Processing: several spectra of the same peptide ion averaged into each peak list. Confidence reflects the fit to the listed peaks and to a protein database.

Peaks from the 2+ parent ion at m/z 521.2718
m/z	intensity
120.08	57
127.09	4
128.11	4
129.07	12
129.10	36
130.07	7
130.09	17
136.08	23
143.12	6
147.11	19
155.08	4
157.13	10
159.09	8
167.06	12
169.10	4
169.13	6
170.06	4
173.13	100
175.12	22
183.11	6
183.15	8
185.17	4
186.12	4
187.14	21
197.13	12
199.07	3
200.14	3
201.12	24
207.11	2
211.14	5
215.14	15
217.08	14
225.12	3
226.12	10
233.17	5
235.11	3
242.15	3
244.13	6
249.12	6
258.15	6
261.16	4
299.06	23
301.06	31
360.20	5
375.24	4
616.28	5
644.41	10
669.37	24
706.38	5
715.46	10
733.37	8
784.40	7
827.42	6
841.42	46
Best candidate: SLGN[Deamidated]FFTVR
Match confidence: 0.99
Mods: deamidation on N4
Molecular formula: C48H72N12O14
Intensity explained: 43%
Bonds covered: 5 of 8
Organism: Escherichia coli
Residues whose order the peaks leave open: S1-L2, T7-V8
Annotation: immonium F 120.08; a_2 173.13; y_1 175.12; b_2-H2O 183.11; b_2 201.12; int(FT) 249.12; b_3 258.15; y_3 375.24; y_5 669.37; y_6 784.40; y_7 841.42

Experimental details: Derived from Escherichia coli. For these spectra the fragmentation method was HCD.